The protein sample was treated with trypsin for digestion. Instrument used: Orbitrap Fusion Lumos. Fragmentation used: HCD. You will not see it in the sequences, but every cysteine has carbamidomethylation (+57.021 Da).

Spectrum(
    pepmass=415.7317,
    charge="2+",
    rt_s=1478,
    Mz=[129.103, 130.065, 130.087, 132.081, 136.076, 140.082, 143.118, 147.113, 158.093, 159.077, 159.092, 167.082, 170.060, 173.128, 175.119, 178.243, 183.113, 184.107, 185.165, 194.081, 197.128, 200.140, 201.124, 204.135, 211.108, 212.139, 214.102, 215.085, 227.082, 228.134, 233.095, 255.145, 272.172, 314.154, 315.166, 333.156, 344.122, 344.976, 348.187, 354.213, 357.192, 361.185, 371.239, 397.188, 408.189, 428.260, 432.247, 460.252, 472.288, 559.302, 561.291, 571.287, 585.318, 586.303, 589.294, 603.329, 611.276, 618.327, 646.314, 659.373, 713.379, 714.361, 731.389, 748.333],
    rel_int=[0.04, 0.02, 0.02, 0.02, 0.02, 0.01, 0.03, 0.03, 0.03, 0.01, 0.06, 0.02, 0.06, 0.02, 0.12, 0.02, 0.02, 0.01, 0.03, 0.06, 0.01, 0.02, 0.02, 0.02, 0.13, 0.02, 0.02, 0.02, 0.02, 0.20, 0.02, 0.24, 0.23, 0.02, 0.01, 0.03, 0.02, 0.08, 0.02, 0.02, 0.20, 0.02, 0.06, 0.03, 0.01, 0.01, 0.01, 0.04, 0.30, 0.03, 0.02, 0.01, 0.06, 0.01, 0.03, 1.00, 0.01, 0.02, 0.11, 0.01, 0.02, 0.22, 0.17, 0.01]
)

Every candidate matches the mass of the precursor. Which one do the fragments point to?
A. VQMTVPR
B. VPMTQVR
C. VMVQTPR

Candidate A, VQMTVPR. b and y ions with a match: 7 for A, 3 for B and 4 for C.

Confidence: secure, 99%
Annotated peaks: 175.119 y1+ +R; 272.172 y2+ +P; 371.239 y3+ +V; 472.288 y4+ +T; 603.329 y5+ +M; 731.389 y6+ +Q; 228.134 b2+ +VQ; 158.093 y1-NH3+; 255.145 y2-NH3+; 354.213 y3-NH3+; 585.318 y5-H2O+; 586.303 y5-NH3+; 713.379 y6-H2O+; 714.361 y6-NH3+; 357.192 y6-H2O++; 211.108 b2-NH3+; 200.140 a2+; 173.128 int TV-CO; 183.113 int TV-H2O; 197.128 int VP; 201.124 int TV; 215.085 int MT-H2O; 233.095 int MT
Likely also present: WGEVADR, charge 2, m/z 416.70; its peaks: 361.185 y3+; 460.252 y4+; 589.294 y5+; 646.314 y6+